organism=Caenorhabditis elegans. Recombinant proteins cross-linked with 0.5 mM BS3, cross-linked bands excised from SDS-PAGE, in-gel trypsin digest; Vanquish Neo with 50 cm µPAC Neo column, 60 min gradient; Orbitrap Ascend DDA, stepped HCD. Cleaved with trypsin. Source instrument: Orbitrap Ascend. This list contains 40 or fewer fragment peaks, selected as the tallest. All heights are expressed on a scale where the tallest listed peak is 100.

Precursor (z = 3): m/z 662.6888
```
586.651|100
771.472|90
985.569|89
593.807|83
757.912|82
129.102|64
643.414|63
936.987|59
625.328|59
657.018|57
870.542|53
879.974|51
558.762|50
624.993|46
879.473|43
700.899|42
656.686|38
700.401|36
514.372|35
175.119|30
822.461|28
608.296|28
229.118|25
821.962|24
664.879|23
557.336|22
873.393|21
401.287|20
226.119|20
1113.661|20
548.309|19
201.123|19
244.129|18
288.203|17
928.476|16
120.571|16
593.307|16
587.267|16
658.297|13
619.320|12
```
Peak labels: y1 (175.119), y2 (288.203), y3 (401.287), y4 (514.372), y5 (643.414), y6 (771.472), y7 (870.542), y8 (985.569), y9 (1113.661), y9++ (557.336), y11++ (664.879), y12++ (700.401), y13++ (757.912), y14++ (821.962), y14+++ (548.309), y15++ (879.473), y15+++ (586.651), y16++ (936.987), y16+++ (624.993), b2 (229.118), b5 (587.267), b8 (873.393), b10++ (558.762), b11++ (608.296), y16-NH3++ (928.476), a2 (201.123), parent-H2O+++ (656.686), parent-NH3+++ (657.018), internal DK (244.129), y16+++ isotope (625.328), y12++ isotope (700.899), y14++ isotope (822.461), y15++ isotope (879.974)
Proposed peptide: IDDKDASQKDVQELLLR
Match confidence: firm
Lower-ranked matches: n/a
Modified residues: none | Calculated mass: 1985.0429 Da | Matched intensity: 86% | Bonds covered: 15 of 16 | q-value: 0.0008 | Protein: Chromosome condensation protein dpy-27 (dpy-27, P48996) | Measured neutral mass: 1985.045 Da | Stretches of unproven order: S7-Q8